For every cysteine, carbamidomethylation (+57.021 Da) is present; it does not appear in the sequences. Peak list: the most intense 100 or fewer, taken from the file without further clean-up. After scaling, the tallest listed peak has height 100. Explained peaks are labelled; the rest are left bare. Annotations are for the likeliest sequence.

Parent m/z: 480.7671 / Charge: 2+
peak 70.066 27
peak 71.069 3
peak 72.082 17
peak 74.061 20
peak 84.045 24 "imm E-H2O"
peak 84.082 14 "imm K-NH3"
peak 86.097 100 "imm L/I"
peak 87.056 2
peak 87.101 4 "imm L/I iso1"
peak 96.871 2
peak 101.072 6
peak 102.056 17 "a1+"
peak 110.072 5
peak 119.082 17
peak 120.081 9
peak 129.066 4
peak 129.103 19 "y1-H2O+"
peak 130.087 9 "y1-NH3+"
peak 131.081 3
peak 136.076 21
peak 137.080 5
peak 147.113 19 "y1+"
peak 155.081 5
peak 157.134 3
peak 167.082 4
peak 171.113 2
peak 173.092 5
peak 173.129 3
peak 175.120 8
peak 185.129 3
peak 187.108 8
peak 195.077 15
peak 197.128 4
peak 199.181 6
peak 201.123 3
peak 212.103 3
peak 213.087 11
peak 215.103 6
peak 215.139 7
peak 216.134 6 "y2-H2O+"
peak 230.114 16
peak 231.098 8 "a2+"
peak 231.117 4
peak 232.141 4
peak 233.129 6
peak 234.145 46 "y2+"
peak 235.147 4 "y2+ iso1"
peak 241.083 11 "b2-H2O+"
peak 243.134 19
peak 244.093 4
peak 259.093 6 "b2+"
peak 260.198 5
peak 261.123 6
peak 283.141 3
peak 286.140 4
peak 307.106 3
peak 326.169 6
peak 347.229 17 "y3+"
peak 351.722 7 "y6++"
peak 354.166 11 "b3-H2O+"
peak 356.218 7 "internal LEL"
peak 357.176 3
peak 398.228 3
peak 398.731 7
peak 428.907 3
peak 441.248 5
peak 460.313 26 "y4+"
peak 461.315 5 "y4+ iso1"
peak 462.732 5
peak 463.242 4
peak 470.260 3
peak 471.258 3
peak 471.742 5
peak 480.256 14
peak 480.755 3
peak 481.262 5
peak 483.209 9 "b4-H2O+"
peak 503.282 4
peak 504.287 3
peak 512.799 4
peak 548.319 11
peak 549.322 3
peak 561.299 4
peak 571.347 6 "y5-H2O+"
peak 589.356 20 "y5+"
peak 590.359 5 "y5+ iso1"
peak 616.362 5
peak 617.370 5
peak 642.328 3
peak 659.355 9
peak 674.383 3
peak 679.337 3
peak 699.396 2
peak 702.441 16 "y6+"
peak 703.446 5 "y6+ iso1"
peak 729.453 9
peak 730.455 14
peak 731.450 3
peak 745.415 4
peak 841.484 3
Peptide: EELELISK (firm, 99%)
Molecular formula: C42H73N9O16
Calculated monoisotopic mass: 959.5175 Da
Mass error: +2.2 ppm
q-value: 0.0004
Precursor neutral mass: 959.520 Da

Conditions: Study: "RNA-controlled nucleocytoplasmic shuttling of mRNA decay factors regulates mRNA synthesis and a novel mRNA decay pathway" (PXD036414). The sample was sourced from Saccharomyces cerevisiae. FLAG-tagged Xrn1 interactome affinity purified from yeast, separated by SDS-PAGE, in-gel trypsin digestion, LC-MS/MS on Q Exactive. Digestion of the proteins employed trypsin. Setup: Q Exactive, HCD.